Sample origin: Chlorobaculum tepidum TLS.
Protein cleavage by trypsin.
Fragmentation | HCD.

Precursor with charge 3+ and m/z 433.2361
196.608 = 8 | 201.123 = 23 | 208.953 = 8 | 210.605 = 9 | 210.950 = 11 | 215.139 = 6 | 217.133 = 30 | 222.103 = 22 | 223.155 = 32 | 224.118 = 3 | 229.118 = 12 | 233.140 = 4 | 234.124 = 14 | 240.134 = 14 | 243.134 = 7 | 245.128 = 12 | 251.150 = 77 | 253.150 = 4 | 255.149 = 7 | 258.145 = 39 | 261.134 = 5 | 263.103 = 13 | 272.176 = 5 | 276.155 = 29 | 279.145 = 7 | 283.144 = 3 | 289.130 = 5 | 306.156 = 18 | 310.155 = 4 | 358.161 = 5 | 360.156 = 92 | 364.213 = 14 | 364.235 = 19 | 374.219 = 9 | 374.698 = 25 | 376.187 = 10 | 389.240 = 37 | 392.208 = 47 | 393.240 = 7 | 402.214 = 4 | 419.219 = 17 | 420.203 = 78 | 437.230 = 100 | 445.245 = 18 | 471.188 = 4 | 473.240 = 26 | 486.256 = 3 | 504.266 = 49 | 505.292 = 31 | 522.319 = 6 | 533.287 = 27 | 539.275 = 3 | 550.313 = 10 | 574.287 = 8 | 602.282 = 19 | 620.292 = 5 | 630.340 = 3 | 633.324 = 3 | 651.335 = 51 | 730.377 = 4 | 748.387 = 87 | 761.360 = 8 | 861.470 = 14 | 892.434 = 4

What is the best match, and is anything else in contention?
WLHIPFDLEK
Conf.: very high
Other candidates: nothing close

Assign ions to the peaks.
258.145 [y2-H2O], 272.176 [a2], 276.155 [y2], 358.161 [int DLE], 360.156 [int PFD], 364.235 [int LHI], 374.698 [y6^2], 376.187 [int FDL], 389.240 [y3], 419.219 [b3-H2O], 437.230 [b3], 473.240 [int IPFD], 486.256 [y4-H2O], 504.266 [y4], 522.319 [a4], 550.313 [b4], 602.282 [int PFDLE], 633.324 [y5-H2O], 651.335 [y5], 730.377 [y6-H2O], 748.387 [y6], 861.470 [y7]

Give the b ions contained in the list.
b3 and b4.